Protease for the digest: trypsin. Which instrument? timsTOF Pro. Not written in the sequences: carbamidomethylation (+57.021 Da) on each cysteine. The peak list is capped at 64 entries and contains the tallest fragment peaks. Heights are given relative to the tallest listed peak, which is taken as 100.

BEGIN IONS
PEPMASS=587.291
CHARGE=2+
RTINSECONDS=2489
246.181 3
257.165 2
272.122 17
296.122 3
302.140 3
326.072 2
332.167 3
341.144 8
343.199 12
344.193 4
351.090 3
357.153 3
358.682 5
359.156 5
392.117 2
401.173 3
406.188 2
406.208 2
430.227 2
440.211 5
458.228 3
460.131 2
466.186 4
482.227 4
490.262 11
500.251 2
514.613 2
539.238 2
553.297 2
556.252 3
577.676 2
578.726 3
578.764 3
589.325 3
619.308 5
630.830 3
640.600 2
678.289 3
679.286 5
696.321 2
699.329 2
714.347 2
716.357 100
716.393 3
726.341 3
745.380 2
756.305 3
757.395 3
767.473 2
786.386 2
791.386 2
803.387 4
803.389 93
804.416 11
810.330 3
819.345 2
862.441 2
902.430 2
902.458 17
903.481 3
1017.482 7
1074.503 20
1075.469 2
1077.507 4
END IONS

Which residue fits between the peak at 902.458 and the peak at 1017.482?
With a residue mass of 115.027, aspartate (D) matches the gap of 115.024.

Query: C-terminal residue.
Arginine, i.e. R.

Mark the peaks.
490.262 -> y4, 619.308 -> y5, 716.357 -> y6, 358.682 -> y6++, 803.389 -> y7, 902.458 -> y8, 1017.482 -> y9, 1074.503 -> y10, 272.122 -> b3, 458.228 -> b5, 699.329 -> y6-NH3, 440.211 -> b5-H2O, 430.227 -> a5, 359.156 -> internal GDVS

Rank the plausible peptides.
VGDVSPESVER
Estimated confidence: 99%

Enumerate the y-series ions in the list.
y4, y5, y6, y7, y8, y9 and y10.

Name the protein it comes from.
CRAL-TRIO domain-containing protein C3H8.02 (SPAC3H8.02, Q10138), residues 205 to 215.

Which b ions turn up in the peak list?
b3 and b5.

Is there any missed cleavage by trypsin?
No, none.